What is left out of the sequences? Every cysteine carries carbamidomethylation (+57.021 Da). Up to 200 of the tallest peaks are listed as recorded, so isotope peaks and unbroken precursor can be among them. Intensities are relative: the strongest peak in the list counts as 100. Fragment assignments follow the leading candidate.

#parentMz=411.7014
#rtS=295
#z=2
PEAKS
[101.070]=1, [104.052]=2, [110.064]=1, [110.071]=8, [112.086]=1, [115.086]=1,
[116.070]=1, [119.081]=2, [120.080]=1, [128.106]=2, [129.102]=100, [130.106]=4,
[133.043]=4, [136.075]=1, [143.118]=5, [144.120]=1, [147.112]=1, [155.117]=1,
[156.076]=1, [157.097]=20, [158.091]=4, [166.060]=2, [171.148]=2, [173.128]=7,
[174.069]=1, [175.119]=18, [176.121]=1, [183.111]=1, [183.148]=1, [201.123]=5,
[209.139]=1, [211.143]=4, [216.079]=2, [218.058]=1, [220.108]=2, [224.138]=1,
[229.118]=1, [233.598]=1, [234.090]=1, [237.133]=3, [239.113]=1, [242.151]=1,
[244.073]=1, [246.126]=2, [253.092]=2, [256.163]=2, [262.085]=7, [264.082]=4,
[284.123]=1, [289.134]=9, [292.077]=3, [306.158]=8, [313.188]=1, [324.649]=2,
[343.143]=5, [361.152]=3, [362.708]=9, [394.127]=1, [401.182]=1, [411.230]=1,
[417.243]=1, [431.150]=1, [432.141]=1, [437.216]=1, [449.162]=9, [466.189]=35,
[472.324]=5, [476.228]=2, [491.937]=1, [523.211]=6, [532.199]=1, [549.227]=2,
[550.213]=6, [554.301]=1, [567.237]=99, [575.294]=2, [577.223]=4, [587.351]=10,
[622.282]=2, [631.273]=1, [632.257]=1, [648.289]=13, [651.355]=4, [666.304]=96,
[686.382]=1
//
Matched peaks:
y1 +R 175.119
y2 +M 306.158
y3 +C 466.189
y4 +T 567.237
y4(2+) 284.123
y5 +V 666.304
b2 +GV 157.097
b3 +V 256.163
b6 +TCM 648.289
y1-17 158.091
y2-17 289.134
y3-17 449.162
y4-18 549.227
y4-17 550.213
y5-18(2+) 324.649
a2 129.102
internal-VT-28 173.128
internal-VT-18 183.111
internal-VT 201.123
internal-TC-28 234.090
internal-TC-18 244.073
internal-TC 262.085
internal-CM-28 264.082
internal-CM 292.077
internal-VTC-18 343.143
internal-VTC 361.152
imm(M) 104.052
imm(R-17) 112.086
imm(C(cam)) 133.043
a2 iso1 130.106
y1 iso1 176.121
Sequences that fit: {"GVVTCMR": "high"}
Modified residues: only the fixed ones | Precursor error: -0.6 ppm | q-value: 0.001 | Precursor neutral mass: 821.388 Da | Stretches of unproven order: G1-V2

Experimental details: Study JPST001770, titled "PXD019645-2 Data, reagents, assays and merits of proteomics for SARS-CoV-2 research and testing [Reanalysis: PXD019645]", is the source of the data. Enzyme used for proteolysis: trypsin. Instrument = Orbitrap Fusion Lumos.